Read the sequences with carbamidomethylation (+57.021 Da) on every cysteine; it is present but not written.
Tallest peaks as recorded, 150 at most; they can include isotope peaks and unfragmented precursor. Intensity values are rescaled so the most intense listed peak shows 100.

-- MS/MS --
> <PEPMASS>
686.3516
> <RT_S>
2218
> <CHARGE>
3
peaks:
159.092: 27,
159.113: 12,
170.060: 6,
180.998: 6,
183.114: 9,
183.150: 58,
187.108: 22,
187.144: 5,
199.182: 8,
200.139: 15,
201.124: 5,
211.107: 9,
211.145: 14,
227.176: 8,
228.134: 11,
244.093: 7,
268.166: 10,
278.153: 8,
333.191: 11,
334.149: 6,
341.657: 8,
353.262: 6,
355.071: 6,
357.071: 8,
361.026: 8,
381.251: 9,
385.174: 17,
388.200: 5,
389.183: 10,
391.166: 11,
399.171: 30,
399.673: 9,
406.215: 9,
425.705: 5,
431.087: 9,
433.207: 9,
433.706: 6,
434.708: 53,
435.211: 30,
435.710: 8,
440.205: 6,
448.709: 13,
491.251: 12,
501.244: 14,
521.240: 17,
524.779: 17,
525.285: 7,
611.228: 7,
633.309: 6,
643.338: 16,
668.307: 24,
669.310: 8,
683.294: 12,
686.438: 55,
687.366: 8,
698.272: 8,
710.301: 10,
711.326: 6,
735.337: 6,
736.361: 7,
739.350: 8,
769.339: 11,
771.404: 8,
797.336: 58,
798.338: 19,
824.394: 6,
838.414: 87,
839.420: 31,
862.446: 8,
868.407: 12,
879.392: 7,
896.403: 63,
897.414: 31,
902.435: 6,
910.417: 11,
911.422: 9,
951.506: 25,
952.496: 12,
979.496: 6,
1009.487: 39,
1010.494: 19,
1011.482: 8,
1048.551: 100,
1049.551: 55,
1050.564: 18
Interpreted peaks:
278.153,y2
406.215,y3
521.240,y4
668.307,y5
838.414,y7
951.506,y8
1048.551,y9
524.779,y9^2
979.496,y17^2
187.108,b2
683.294,b6
797.336,b7
399.171,b7^2
896.403,b8
448.709,b8^2
1009.487,b9
388.200,y3-H2O
389.183,y3-NH3
159.113,a2
769.339,a7
868.407,a8
183.150,int(LP-CO)
211.145,int(LP)
244.093,int(DQ)
268.166,int(PIG)
381.251,int(LPIG)
433.207,int(GLFD)
399.673,b7^2 M+1
525.285,y9^2 M+1
669.310,y5 M+1
798.338,b7 M+1
839.420,y7 M+1
897.414,b8 M+1
1010.494,b9 M+1
1049.551,y9 M+1
Candidates, best first:
1. VSCAQHNVLPIGLFDQMK	confident
Modified residues: only the fixed ones
Chemical formula: C90H145N25O26S2
Share of listed intensity explained: 61%
Bonds covered: 12 of 17
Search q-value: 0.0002
Order taken from the database: C3-H6, G12-L13, M17-K18

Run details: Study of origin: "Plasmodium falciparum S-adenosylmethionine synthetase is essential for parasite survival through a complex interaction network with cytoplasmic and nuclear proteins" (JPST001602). The sample: organism: Plasmodium falciparum; strain: NF54; extract: streptavidin pull-down of biotinylated proteins; method: nanoLC-MS/MS Orbitrap Exploris 480 DDA positive mode. Cleaved with trypsin. Precursors were fragmented using HCD.